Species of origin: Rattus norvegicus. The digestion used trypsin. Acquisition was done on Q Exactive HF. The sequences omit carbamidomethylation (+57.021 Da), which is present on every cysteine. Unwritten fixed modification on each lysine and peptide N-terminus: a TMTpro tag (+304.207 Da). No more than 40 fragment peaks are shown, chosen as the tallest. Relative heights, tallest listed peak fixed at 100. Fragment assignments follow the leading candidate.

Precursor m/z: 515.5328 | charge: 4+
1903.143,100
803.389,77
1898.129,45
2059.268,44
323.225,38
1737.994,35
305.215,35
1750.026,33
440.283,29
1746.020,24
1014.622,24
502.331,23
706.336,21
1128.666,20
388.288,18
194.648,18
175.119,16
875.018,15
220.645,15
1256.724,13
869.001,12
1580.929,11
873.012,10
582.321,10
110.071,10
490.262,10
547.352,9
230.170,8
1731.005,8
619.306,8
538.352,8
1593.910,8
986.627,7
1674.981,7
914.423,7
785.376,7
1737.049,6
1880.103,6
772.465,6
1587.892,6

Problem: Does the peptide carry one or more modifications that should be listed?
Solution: No, nothing to report.

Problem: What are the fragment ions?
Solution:
175.12 y1
305.22 tag ion
490.26 y4
619.31 y5
706.34 y6
785.38 y7-18
803.39 y7
914.42 y8-17
986.63 a3
1014.62 b3
1128.67 b4
1256.72 b5

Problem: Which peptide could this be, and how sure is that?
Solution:
#1 KNYNQPSEVTDR [99%]

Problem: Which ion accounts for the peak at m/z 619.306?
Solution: Assignment for m/z 619.306: y5, i.e. the last 5 residues (EVTDR), charge 1+.

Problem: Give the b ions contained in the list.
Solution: b3, b4 and b5.